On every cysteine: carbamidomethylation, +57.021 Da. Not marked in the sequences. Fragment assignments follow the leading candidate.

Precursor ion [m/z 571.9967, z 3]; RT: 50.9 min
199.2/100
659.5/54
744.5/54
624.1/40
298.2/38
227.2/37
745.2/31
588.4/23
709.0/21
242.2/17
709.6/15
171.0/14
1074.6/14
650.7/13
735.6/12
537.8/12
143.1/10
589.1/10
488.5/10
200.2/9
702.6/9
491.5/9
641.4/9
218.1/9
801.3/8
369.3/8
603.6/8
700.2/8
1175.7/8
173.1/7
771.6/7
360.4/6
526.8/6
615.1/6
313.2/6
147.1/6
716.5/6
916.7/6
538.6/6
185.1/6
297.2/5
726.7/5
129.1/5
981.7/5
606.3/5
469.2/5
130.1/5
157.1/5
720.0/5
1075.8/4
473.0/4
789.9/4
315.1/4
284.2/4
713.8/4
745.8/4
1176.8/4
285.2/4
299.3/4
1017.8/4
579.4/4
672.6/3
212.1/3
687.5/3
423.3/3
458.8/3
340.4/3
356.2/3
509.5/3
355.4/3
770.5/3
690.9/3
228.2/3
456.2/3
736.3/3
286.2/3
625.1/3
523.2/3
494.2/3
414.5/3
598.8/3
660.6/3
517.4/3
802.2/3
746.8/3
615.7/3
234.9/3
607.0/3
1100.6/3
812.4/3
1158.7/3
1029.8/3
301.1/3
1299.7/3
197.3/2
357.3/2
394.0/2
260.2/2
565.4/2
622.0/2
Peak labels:
m/z 147.1: y1
m/z 218.1: y2
m/z 360.4: y4
m/z 488.5: y5
m/z 702.6: y7
m/z 458.8: y9²⁺
m/z 509.5: y10²⁺
m/z 1074.6: y11
m/z 537.8: y11²⁺
m/z 1175.7: y12
m/z 588.4: y12²⁺
m/z 624.1: y13²⁺
m/z 659.5: y14²⁺
m/z 709.0: y15²⁺
m/z 744.5: y16²⁺
m/z 227.2: b2
m/z 298.2: b3
m/z 735.6: y16-H2O²⁺
m/z 199.2: a2
m/z 650.7: y14-H2O²⁺ or y14-NH3²⁺
m/z 801.3: y8 or y17²⁺
m/z 1075.8: y11 M+1
m/z 1176.8: y12 M+1
Likeliest peptide: LIAVAATGTDVVDKAAAK
Assignment confidence: high, 99%
Mods: none
Molecular formula: C75H132N20O25
Bond coverage: 13 of 17
Source protein: Glycerate dehydrogenase (hprA, A0A1S1P8W2)
Location: 68-85
Taxon: Methylorubrum extorquens
Measured neutral mass: 1712.968 Da
Order not fixed by the main ion series: D10-V11, V12-D13

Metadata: The specimen is from Methylorubrum extorquens PA1. Recorded for this sample: strain: PA1; material: bacterial cells. The peptides come from proteins digested with trypsin. Instrument: Orbitrap Fusion; fragmentation: HCD. The fragment scans are low resolution (about ±0.5 m/z).